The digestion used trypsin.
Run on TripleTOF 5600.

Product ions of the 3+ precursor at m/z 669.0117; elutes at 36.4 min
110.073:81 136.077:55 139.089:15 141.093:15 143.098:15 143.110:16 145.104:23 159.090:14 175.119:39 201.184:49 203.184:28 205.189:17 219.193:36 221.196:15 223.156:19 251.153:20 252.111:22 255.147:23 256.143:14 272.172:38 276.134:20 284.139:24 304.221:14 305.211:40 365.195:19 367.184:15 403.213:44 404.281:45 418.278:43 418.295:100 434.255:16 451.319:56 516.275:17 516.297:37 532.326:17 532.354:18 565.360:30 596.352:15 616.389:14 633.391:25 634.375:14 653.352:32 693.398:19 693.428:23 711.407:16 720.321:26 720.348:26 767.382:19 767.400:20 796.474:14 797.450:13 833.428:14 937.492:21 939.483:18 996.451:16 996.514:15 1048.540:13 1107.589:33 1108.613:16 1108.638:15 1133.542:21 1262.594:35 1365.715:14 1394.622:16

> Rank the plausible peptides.
[iTRAQ8plex]-IFQMDEGLNHIMPR (confidence 99%)

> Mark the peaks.
b1 418.30; immonium H 110.07; y3 403.21; tag ion 305.21; y1 175.12; y2 272.17; y4 516.30; y5 653.35; b2 565.36; y2-NH3 255.15; b3 693.43; y8 937.49; y6 767.40; internal LNH 365.20; b5 939.48; y9-H2O 1048.54

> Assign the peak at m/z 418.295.
m/z 418.295 is labelled b1, which refers to the first residue (I), charge 1+.

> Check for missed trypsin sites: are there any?
No missed cleavages.

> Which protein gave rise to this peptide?
Ubiquitin carboxyl-terminal hydrolase (USP4, A0ABI7ZS86), residues 546 to 559.

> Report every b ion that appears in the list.
b1, b2, b3 and b5.